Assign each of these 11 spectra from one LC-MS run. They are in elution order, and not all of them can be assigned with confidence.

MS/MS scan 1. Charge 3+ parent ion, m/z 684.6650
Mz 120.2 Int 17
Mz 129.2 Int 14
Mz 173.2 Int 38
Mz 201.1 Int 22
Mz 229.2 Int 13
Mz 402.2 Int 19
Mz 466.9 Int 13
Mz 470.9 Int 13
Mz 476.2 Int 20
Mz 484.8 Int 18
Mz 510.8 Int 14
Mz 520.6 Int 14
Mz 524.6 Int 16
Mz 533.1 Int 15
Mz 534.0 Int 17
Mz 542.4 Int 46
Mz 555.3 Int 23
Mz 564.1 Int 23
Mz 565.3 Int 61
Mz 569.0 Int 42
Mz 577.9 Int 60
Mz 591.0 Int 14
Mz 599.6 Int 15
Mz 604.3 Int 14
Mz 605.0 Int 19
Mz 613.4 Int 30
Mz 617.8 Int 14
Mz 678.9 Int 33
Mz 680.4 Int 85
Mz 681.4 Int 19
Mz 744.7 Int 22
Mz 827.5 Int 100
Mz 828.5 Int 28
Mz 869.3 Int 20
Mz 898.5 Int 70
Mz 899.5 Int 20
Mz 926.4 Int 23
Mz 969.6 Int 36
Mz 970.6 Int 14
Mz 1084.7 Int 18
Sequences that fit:
#1 SLDHTKTNADAAFDYVQR [0.99]
Fragment annotation:
120.2,imm(F)
173.2,a2
201.1,b2
402.2,y3
484.8,b9²⁺
542.4,b10²⁺
565.3,y4
569.0,b11-H2O²⁺
577.9,b11²⁺
604.3,b12-H2O²⁺
613.4,b12²⁺
678.9,p-H2O³⁺
680.4,y5
681.4,y5+i
744.7,b14²⁺
827.5,y6
828.5,y6+i
869.3,y15²⁺
898.5,y7
899.5,y7+i
926.4,y16²⁺
969.6,y8
970.6,y8+i
1084.7,y9

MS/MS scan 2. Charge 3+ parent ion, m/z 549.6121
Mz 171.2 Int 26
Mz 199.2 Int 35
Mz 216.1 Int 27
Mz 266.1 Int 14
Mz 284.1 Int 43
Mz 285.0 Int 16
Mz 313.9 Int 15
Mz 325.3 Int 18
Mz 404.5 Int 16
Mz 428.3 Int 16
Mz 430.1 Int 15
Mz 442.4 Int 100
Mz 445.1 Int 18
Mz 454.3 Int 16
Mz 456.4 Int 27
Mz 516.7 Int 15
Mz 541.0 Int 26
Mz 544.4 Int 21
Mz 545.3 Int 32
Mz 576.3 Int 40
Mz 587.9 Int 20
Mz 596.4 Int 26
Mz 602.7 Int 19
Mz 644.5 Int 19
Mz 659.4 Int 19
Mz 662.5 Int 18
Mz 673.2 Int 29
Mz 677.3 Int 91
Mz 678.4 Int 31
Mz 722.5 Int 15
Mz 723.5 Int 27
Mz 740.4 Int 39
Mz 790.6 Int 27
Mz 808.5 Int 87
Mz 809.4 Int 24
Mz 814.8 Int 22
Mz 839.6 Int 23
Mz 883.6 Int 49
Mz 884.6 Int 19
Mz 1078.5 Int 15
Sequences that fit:
#1 TPSGIIGNVMTYEHK [0.99]
Fragment annotation:
171.2,a2
199.2,b2
266.1,y2-H2O
284.1,y2
313.9,b7²⁺
325.3,b4-H2O
428.3,a5
454.3,y7²⁺
456.4,b5
576.3,y4
596.4,y10²⁺
659.4,y5-H2O
677.3,y5
678.4,y5+i
722.5,b8-H2O
740.4,b8
808.5,y6
809.4,y6+i
839.6,b9
1078.5,y9

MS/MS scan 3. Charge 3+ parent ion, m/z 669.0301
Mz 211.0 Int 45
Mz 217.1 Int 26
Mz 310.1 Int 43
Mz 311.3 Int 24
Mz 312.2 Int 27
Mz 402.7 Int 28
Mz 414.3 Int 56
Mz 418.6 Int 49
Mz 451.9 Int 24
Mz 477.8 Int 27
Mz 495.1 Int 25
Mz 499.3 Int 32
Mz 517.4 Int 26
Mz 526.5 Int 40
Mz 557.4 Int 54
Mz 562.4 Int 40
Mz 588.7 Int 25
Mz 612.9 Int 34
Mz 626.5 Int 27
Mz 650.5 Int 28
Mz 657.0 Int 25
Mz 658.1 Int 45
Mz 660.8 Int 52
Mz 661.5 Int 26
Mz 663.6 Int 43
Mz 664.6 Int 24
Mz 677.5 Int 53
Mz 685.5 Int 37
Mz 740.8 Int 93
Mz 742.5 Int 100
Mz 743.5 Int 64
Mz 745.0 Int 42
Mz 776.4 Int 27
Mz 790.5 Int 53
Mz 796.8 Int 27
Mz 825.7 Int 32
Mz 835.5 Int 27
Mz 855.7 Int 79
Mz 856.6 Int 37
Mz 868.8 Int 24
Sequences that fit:
#1 SEPLVPGATQAVLGEGPVGAR [0.90]
Fragment annotation:
217.1,b2
477.8,y10²⁺
499.3,y5
517.4,b11-H2O²⁺
526.5,b5 or b11²⁺
660.8,b14²⁺
685.5,y7
740.8,y16²⁺
742.5,y8
745.0,b16-H2O²⁺
855.7,y9
856.6,y9+i

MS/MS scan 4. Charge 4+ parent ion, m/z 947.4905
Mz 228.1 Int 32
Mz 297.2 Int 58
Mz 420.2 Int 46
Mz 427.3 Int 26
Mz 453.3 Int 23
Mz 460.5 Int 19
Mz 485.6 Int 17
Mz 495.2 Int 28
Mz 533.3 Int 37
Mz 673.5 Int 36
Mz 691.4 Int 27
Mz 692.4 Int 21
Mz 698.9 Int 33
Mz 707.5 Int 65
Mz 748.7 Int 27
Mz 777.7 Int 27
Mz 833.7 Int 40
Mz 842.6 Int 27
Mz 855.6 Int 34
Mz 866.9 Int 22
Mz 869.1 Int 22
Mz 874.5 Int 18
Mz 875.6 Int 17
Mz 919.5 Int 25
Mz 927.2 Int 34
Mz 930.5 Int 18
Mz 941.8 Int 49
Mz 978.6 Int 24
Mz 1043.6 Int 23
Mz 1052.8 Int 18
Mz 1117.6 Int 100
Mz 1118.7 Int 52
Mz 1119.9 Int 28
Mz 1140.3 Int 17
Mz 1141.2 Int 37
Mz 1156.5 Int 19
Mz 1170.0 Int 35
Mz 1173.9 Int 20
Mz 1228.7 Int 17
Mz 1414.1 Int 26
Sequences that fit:
#1 VQQALAYTSEHLQLTPPPQIGTPAQPTPASEMGTVK [0.60]
Fragment annotation:
228.1,b2 or y2-H2O
427.3,b4
460.5,y9²⁺
707.5,y14²⁺
842.6,b15²⁺
919.5,y9
1052.8,y21²⁺
1117.6,y11
1118.7,y11+i
1228.7,b11

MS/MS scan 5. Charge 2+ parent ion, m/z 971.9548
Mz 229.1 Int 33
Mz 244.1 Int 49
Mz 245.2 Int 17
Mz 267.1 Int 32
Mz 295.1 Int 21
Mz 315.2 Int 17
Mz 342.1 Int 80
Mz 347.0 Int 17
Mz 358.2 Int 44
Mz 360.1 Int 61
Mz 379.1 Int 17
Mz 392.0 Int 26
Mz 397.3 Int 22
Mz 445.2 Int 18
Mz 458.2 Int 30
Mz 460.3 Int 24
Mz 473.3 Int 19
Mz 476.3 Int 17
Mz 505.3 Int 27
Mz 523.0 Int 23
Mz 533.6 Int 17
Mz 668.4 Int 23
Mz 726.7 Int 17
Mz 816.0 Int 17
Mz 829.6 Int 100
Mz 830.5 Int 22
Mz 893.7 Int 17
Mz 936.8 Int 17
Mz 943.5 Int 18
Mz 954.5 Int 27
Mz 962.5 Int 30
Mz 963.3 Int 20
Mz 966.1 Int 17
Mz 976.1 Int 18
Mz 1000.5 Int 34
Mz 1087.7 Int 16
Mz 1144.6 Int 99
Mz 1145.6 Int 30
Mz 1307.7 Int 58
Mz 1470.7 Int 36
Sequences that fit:
#1 LDLMYYGSGNPSTWNPK [0.99]
Fragment annotation:
229.1,b2
244.1,y2
342.1,b3
358.2,y3
473.3,b4
829.6,y7
830.5,y7+i
943.5,y8 or b8
1000.5,y9
1087.7,y10
1144.6,y11
1145.6,y11+i
1307.7,y12
1470.7,y13

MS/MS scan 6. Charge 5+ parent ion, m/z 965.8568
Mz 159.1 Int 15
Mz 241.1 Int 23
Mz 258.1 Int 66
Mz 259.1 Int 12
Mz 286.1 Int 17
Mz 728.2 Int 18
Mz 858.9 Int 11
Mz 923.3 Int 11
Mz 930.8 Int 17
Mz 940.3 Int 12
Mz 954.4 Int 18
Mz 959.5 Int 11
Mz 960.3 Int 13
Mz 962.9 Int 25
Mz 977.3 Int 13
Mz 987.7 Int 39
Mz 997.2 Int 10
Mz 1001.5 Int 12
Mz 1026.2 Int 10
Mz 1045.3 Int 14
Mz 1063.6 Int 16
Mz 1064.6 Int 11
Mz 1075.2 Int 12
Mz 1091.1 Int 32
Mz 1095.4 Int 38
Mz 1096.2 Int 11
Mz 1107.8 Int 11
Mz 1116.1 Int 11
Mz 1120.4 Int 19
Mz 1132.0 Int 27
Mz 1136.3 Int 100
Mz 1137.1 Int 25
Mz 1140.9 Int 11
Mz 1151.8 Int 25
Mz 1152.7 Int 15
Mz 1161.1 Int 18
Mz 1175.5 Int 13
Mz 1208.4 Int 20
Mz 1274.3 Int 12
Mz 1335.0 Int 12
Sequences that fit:
#1 WVYQMTPHDEWDFDGINEM[Oxidation]ILTDQKFDGKDRPLLTHFDR [0.30]
#2 WVYQM[Oxidation]TPHDEWDFDGINEMILTDQKFDGKDRPLLTHFDR [0.25]
Fragment annotation (top candidate):
159.1,imm(W)
258.1,a2
286.1,b2
728.2,y12²⁺ or b11-H2O²⁺
858.9,y14²⁺
923.3,y15²⁺
954.4,b15²⁺
1095.4,y18²⁺
1151.8,y19²⁺
1208.4,y20²⁺

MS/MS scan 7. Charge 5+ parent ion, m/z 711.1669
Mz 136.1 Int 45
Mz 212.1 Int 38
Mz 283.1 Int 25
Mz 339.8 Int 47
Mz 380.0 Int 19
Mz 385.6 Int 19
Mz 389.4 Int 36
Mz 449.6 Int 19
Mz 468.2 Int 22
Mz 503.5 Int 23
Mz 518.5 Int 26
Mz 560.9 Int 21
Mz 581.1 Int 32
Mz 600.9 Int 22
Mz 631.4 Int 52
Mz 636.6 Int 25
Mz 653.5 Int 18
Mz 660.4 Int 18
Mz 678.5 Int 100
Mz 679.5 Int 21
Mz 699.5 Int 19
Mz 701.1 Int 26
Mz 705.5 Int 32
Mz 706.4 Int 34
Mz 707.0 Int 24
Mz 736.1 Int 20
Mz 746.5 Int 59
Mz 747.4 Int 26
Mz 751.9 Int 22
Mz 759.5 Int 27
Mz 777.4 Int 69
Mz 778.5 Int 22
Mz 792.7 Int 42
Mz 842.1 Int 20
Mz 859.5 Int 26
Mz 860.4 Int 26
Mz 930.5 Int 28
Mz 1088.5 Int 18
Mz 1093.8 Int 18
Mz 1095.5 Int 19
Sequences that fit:
#1 GHEGSPLVVGNIMYVHTPFPNIVYALDLDQGAK [0.90]
Fragment annotation:
136.1,imm(Y)
283.1,b6²⁺
339.8,b7²⁺
389.4,b8²⁺
468.2,b5
518.5,y5
581.1,b12²⁺
631.4,y6
653.5,y12²⁺
660.4,b7-H2O
678.5,b7
679.5,b7+i
746.5,y7
747.4,y7+i
777.4,b8
778.5,b8+i
859.5,y8
930.5,y9
1093.8,y10

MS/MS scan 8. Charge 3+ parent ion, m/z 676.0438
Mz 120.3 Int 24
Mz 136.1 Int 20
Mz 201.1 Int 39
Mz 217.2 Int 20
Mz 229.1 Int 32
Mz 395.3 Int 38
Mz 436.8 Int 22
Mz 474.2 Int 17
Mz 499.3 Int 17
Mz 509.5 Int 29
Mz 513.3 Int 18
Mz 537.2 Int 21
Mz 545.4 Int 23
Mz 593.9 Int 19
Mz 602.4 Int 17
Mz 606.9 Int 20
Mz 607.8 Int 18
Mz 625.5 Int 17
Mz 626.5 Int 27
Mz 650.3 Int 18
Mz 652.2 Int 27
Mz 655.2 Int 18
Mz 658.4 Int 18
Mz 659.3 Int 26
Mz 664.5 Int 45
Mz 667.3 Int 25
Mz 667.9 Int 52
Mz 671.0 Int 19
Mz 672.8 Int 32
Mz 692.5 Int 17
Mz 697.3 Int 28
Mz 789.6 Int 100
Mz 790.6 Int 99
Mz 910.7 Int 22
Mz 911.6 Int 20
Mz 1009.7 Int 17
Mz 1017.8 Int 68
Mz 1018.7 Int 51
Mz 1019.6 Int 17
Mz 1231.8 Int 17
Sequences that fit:
#1 LALAAGEAVNVPMPFASVLR [0.90]
Fragment annotation:
120.3,imm(F)
395.3,y7²⁺
509.5,y9²⁺
545.4,y5
626.5,b7
667.9,b14²⁺
692.5,y6
697.3,b8
789.6,y7
910.7,b10
1009.7,b11
1017.8,y9
1018.7,y9+i

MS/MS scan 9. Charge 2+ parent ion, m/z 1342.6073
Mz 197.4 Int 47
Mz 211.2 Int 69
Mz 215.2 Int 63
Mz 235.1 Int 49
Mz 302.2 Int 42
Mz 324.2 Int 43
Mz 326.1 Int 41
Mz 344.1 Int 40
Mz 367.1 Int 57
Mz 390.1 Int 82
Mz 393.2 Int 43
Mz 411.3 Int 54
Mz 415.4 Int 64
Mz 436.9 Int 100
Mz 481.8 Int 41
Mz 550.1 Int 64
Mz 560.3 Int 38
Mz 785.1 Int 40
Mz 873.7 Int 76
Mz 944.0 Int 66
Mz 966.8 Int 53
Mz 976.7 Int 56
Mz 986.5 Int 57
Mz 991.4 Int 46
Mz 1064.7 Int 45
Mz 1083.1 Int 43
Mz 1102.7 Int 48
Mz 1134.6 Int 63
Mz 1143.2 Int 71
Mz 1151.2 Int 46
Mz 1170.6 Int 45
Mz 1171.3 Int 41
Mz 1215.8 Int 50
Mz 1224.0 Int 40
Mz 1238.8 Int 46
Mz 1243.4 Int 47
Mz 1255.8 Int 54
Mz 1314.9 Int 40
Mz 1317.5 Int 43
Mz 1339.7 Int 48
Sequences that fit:
#1 LTEAYPILSIEDGMSEDDWEGWK [0.90]
Fragment annotation:
215.2,b2
344.1,b3
390.1,y3
415.4,b4
560.3,b5-H2O
1064.7,y8
1171.3,y20²⁺
1339.7,y11

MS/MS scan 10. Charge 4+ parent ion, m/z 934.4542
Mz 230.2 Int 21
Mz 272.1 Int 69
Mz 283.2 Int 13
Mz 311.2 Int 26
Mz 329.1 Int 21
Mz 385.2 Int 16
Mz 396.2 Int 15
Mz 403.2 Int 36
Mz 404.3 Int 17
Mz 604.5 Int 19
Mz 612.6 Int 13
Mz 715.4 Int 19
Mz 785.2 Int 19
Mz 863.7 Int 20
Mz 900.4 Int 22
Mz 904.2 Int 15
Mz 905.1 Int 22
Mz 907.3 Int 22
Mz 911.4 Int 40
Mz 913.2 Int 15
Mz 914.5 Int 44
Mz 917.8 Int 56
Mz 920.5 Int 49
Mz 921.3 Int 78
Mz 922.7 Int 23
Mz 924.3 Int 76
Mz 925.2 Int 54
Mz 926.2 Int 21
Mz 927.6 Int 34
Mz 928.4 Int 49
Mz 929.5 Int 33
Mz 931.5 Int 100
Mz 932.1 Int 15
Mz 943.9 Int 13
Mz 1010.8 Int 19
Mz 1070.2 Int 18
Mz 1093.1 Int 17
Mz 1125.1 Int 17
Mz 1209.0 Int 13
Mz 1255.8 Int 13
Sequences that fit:
#1 GATVIAIMDPYGHEDELKAAAEAGVNTFAM[Oxidation]ELMPR [0.85]
Fragment annotation:
230.2,b3
272.1,y2
311.2,b4-H2O
329.1,b4
385.2,y3-H2O
403.2,y3
863.7,y7
907.3,b17²⁺
1010.8,y8
1255.8,b25²⁺

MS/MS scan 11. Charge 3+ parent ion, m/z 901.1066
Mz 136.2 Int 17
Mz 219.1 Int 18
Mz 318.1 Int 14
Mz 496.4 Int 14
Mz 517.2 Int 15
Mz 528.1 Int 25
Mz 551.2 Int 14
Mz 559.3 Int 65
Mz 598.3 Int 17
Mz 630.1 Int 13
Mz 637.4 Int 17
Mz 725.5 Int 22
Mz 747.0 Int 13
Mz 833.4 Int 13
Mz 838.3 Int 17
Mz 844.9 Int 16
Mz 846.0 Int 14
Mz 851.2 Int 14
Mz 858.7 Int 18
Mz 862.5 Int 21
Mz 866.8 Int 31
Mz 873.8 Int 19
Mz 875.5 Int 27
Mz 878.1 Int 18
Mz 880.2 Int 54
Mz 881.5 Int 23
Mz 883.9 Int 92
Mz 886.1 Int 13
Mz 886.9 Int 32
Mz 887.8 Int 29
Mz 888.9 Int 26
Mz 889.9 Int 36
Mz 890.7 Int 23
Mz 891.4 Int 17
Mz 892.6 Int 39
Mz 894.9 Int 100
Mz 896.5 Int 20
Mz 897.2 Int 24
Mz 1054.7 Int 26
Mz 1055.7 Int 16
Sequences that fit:
#1 AFVAGADYTIADMASYPWIVPWEK [0.90]
Fragment annotation:
136.2,imm(Y)
219.1,b2
318.1,b3
517.2,b6
528.1,y8²⁺
559.3,y4
598.3,b12²⁺
896.5,b9
1054.7,y8
1055.7,y8+i

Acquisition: The biological source of the sample is Methylorubrum extorquens PA1. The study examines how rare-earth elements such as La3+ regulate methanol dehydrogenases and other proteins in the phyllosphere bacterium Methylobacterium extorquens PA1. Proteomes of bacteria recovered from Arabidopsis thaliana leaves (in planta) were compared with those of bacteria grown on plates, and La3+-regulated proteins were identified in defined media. Conditions of this sample: strain: PA1; material: bacterial cells; setting: in planta (Arabidopsis thaliana phyllosphere). enzyme=trypsin. Setup: Orbitrap Fusion, HCD. The fragment scans are low resolution (about ±0.5 m/z).